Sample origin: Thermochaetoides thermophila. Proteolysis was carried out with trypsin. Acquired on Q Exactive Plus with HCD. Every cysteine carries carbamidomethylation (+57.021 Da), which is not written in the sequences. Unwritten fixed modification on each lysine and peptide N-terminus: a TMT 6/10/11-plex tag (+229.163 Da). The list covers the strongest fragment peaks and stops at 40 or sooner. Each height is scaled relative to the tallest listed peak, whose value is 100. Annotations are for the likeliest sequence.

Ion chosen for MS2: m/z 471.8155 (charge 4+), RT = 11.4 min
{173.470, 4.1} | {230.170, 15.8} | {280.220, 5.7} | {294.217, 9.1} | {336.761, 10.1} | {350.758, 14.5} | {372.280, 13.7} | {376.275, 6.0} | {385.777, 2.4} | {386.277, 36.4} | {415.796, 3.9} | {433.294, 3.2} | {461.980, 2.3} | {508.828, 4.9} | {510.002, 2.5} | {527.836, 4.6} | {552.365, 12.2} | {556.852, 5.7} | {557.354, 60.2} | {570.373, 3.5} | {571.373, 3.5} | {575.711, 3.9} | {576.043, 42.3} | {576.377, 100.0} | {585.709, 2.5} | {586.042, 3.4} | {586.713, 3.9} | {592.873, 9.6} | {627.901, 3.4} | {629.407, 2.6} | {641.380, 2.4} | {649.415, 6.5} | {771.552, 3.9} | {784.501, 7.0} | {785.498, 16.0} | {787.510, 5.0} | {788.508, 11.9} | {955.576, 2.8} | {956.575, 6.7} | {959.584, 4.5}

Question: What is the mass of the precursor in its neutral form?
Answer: Neutral mass: 1883.233 Da; formula: (m/z − 1.00728) × 4.

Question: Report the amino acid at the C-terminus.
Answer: Lysine, symbol K.

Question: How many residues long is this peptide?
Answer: It contains 9 residues.

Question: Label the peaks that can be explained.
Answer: y1 = 376.275, y3 2+ = 415.796, y5 2+ = 508.828, y6 2+ = 557.354, y7 2+ = 592.873, y8 2+ = 649.415, b1 2+ = 294.217, b2 2+ = 350.758, b3 = 771.552, b3 2+ = 386.277, b6 2+ = 527.836, int PGEK = 641.380, whole tag = 230.170

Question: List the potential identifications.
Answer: KLAPGEKPK
Estimated confidence: high

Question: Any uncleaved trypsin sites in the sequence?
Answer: Yes: after K1 (1 in all).